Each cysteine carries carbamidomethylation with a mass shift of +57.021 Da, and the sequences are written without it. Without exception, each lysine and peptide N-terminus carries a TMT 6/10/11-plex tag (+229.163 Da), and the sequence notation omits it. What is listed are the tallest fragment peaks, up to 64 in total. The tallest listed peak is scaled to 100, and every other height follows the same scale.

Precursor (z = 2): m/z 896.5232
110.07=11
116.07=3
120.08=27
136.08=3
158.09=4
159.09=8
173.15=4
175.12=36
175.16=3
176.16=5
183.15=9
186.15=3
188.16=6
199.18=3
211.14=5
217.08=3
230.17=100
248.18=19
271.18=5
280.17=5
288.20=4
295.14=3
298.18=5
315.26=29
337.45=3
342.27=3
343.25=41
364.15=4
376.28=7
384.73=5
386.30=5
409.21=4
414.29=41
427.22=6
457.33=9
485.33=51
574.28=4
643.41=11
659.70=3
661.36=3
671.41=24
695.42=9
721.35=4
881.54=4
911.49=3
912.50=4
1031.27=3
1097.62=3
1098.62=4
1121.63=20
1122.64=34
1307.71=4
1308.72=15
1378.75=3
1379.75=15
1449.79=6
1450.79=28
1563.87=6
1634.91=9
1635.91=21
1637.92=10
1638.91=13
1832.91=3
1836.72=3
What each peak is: 230.17 -> whole tag, 485.33 -> b3, 343.25 -> b1, 414.29 -> b2, 175.12 -> y1, 315.26 -> a1, 120.08 -> immonium F, 671.41 -> b4, 1121.63 -> y9, 643.41 -> a4, 695.42 -> y5, 183.15 -> internal PI-CO, 457.33 -> a3, 159.09 -> immonium W, 427.22 -> internal PISE, 1449.79 -> y12, 386.30 -> a2, 280.17 -> internal PIS-H2O, 298.18 -> internal PIS, 271.18 -> y2-NH3, 211.14 -> internal PI, 364.15 -> internal SEF, 1098.62 -> b8 isotope, 1307.71 -> y10, 158.09 -> y1-NH3, 721.35 -> internal PISEFF, 912.50 -> y7 isotope, 574.28 -> internal PISEF, 288.20 -> y2, 881.54 -> b6, 911.49 -> y7, 217.08 -> internal SE, 1097.62 -> b8, 1378.75 -> y11, 295.14 -> internal FF
Proposed peptide: IAAWPISEFFLIR
Probability correct: 0.99
Runners-up: nothing close
Chemical formula: C86[13C]4H135N18[15N]O19; Error: +1.8 ppm; Cleavages seen: 8 of 12; Source protein: Dolichyldiphosphatase 1 (Dolpp1, Q9JMF7); Protein positions: 194-206; Organism: Mus musculus; Order not shown by the fragments: P5-I6, S7-E8, F9-L11

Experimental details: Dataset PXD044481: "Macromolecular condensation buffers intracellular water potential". The sample originates from Mus musculus. The sample: material: primary lung fibroblasts; tmt channels: control, hypoosmotic, hyperosmotic, low temperature, high temperature (duplicates) mixed in one run. Peptides were produced with trypsin as the protease. The fragmentation method was HCD, and the measurements were made on Q Exactive.